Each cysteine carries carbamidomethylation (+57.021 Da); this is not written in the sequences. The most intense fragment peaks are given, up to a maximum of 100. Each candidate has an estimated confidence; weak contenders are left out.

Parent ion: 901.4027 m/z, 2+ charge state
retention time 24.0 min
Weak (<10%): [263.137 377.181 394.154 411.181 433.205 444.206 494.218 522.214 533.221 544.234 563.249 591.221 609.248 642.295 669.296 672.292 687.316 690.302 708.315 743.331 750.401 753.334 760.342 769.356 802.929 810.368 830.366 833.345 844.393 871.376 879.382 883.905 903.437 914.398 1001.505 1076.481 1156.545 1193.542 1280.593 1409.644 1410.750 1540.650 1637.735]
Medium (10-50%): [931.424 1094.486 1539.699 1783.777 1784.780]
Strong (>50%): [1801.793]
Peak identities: parent 1801.793, y(9) 1094.486, y(8) 931.424, b(6) 708.315, b(7) 871.376, b(6)-H2O 690.302, y(6) 743.331, b(4) 522.214, y(7) 844.393, y(13)^2 769.356, b(5) 609.248, y(10) 1193.542, y(5) 642.295, y(11) 1280.593, a(4) 494.218, y(8)-NH3 914.398, y(2) 263.137, b(3) 394.154, y(3) 377.181, EQSV internal 444.206, y(13)-H2O^2 760.342, y(9)-H2O 1076.481
Proposed sequence: YTEQSVYSTTHQNPF (0.99)
Modifications: none
Monoisotopic mass: 1800.7955 Da
Intensity explained: 69%
Backbone bonds with an ion: 11 of 14
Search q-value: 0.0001
From protein: ABC transporter domain-containing protein (PDIGIT_LOCUS3732, A0A9W4U8C4)
Species: Periconia digitata
Precursor neutral mass: 1800.791 Da
Specificity: one end was not made by the enzyme
Order not shown by the fragments: Y1-T2, H11-Q12, P14-F15

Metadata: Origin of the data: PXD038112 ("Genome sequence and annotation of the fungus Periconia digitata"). Sample source (organism): Periconia digitata. Conditions of this sample: strain: Y3 (CNCM I-4278); material: mycelium. Cleaved with trypsin. Which instrument? timsTOF Pro.